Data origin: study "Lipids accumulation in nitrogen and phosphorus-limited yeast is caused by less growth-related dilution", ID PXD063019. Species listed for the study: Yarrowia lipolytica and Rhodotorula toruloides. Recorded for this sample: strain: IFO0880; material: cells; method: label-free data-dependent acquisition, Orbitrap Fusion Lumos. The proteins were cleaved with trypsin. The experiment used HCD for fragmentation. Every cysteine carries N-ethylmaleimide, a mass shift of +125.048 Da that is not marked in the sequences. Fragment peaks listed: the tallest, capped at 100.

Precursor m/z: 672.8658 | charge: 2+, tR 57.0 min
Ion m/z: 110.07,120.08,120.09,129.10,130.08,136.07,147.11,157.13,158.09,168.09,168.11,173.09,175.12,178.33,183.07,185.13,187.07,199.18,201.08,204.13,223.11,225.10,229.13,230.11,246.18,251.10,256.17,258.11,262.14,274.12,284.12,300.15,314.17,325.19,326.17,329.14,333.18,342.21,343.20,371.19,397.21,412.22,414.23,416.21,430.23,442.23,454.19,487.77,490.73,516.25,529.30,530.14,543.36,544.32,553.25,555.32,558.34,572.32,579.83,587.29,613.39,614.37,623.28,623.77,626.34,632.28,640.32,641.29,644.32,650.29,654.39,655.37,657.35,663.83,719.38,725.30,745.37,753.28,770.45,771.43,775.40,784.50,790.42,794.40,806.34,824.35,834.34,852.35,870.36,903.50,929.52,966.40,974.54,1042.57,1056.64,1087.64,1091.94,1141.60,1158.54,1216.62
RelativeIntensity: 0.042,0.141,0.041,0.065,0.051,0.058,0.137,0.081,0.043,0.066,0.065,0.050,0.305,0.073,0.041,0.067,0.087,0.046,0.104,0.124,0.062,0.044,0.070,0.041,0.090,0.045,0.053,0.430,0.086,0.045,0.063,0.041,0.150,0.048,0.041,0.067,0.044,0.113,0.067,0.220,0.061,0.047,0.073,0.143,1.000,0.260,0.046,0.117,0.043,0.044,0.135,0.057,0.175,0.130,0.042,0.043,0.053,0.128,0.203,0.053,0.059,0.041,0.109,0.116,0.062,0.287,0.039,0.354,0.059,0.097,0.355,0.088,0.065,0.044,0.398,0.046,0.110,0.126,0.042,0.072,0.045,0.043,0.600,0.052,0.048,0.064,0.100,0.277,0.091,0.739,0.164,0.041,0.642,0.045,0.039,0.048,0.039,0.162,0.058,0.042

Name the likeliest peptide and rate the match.
ADALALAFRPDGK - 0.99

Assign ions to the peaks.
y8 903.50; y9 974.54; y7 790.42; b3 258.11; y6 719.38; b5 442.23; b4 371.19; y11^2+ 579.83; b9 929.52; b11 1141.60; y4 416.21; imm. F 120.08; y1 147.11; y10^2+ 544.32; y5 572.32; y2 204.13; y9^2+ 487.77; b2 187.07; internal AL-CO 157.13; a5 414.23; a4 343.20; internal AL 185.13; y1-H2O 129.10; b7 626.34; internal ALA 256.17; y1-NH3 130.08; y10 1087.64; internal FRPD 516.25; b6 555.32; internal DAL 300.15; a3 230.11

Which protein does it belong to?
Putative WD repeat protein (FGENESH: predicted gene_16.119, A0A0K3CRA4, Rhodotorula toruloides), residues 540 to 552 (not unique: other genes encoding it, 2).